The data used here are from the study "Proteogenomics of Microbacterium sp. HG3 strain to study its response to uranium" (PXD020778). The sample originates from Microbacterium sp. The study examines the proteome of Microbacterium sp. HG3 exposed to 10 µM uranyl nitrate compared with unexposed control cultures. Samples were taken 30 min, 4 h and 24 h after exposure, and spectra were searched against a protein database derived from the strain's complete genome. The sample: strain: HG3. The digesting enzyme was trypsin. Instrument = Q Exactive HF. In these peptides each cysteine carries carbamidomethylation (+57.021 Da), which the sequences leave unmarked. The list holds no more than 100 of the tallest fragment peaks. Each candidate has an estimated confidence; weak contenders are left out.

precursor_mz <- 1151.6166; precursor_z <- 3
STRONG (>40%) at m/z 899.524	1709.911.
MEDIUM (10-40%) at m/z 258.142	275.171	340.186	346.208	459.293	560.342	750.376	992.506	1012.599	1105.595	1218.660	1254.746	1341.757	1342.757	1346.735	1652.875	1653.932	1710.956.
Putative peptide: LIADAEHLELIGAHM[+15.9949]IGPDVSELLPELTLAQK 90%
PTMs: oxidation on M15; Calculated monoisotopic mass: 3451.8273 Da; Error: +0.2 ppm; Matched intensity: 83%; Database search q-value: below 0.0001; Precursor neutral mass: 3451.828 Da
Assigned peaks: 899.524 (y8), 1709.911 (y16), 346.208 (y3), 1218.660 (b11), 750.376 (b7), 1346.735 (b13), 560.342 (y5), 340.186 (int LPE), 992.506 (b9), 1342.757 (y12+i), 1012.599 (y9), 1105.595 (b10), 1254.746 (y11), 275.171 (y2), 1341.757 (y12), 459.293 (y4), 258.142 (y2-NH3)